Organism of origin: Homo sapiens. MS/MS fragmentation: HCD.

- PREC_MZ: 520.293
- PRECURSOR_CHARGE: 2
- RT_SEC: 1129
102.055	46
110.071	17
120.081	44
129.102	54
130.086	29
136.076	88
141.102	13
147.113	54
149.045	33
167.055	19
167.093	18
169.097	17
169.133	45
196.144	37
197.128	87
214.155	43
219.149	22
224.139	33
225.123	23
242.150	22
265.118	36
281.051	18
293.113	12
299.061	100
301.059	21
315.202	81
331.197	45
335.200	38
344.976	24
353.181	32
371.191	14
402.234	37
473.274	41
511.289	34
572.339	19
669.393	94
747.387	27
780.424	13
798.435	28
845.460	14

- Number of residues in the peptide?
  Its length is 10 residues.

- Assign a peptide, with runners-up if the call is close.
  QLEPVASPAK, probability 0.99

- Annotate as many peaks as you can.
  147.113,y(1)
315.202,y(3)
402.234,y(4)
473.274,y(5)
572.339,y(6)
669.393,y(7)
335.200,y(7)^2
798.435,y(8)
242.150,b(2)
371.191,b(3)
129.102,y(1)-H2O
130.086,y(1)-NH3
780.424,y(8)-H2O
224.139,b(2)-H2O
225.123,b(2)-NH3
353.181,b(3)-H2O
214.155,a(2)
511.289,prec-H2O^2
141.102,internal PA-CO
169.097,internal PA
169.133,internal PV-CO
197.128,internal PV
102.055,Imm-E

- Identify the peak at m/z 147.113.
  m/z 147.113 is assigned as y(1), that is, the last residue (K), charge 1+.

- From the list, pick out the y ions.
  y1, y3, y4, y5, y6, y7 and y8.